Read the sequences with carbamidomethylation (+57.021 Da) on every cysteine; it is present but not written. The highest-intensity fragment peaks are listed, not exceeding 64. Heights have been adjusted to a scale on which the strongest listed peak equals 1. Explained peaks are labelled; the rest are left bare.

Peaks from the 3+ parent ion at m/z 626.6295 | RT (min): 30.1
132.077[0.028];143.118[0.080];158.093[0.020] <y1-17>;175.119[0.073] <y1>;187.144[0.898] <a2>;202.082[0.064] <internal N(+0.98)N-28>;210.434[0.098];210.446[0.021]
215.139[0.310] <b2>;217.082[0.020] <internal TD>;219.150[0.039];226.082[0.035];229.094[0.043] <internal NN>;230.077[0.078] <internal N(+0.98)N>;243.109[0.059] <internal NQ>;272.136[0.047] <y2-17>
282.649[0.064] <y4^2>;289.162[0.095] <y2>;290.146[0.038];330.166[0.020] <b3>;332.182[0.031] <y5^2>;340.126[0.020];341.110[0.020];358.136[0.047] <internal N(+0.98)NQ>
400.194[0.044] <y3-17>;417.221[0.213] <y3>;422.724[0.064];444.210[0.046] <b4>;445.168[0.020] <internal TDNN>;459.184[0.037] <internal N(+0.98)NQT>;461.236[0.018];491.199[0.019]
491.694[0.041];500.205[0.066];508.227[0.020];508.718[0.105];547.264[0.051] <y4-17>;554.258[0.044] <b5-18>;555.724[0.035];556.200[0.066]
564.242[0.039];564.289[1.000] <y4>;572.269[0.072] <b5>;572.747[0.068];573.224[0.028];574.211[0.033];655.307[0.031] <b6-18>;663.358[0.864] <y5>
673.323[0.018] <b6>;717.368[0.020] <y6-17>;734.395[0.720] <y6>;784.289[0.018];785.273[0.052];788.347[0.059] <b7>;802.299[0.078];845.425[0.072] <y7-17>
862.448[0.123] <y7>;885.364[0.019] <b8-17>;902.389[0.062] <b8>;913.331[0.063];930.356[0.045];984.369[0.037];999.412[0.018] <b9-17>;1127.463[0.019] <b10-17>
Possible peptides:
* TLN(+0.98)NQTDNNQAVFQNR [0.85]
* TLNN(+0.98)QTDNNQAVFQNR [0.10]
Modifications: deamidation on N3
Calculated monoisotopic mass: 1876.8664 Da
Cleavages seen: 14 of 15
From protein: Slr1841 protein (slr1841, P73409)
Organism: Synechocystis sp.
Residues whose order the peaks leave open: T1-L2

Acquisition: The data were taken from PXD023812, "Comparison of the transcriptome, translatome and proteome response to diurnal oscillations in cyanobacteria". Source organism: Synechocystis sp. PCC 6803 substr. GT-I. Cleaved with trypsin. These are HCD spectra acquired on Q Exactive HF.